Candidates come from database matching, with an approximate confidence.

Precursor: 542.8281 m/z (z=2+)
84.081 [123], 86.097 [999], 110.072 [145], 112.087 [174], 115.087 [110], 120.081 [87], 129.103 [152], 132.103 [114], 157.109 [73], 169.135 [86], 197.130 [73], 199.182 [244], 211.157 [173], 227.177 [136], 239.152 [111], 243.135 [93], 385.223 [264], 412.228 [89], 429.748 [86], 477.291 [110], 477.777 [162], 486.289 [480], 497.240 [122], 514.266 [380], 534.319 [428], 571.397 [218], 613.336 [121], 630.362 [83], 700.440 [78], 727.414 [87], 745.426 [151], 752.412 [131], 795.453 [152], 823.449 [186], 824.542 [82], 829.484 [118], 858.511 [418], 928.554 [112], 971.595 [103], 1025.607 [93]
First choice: RVEEVRALL [0.99]
Modifications: none | Precursor error: +1.5 ppm | Explained intensity: 53% | Bond coverage: 6 of 8 | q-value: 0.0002 | From protein: Cyclin-dependent kinase inhibitor 2A (CDKN2A, P42771) | Residues: 24-32 | Species: Homo sapiens
Identified fragments: 86.097: Imm-L/I, 112.087: Imm-R-NH3, 132.103: y1, 227.177: y2-H2O, 239.152: b2-NH3, 385.223: b3, 412.228: b7-NH3 2+, 497.240: b4-NH3, 514.266: b4, 534.319: prec-NH3 2+, 571.397: y5, 613.336: b5, 700.440: y6, 752.412: b6-NH3, 823.449: b7-NH3, 829.484: y7, 928.554: y8

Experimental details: Species: Homo sapiens. Experimental condition: run type: fraction series; strain: SK-N-MC expressing HLA-A*02:01; material: cells; health: Ewing sarcoma; treatment: interferon gamma; dose: 100 IU/mL; time: 24 h; extract: HLA class I peptides (bb7.2 immunoprecipitation); fraction: 1. Which protease was used? None; the peptides were measured undigested. Mass spectrometer: Orbitrap Fusion. Fragmentation method: HCD.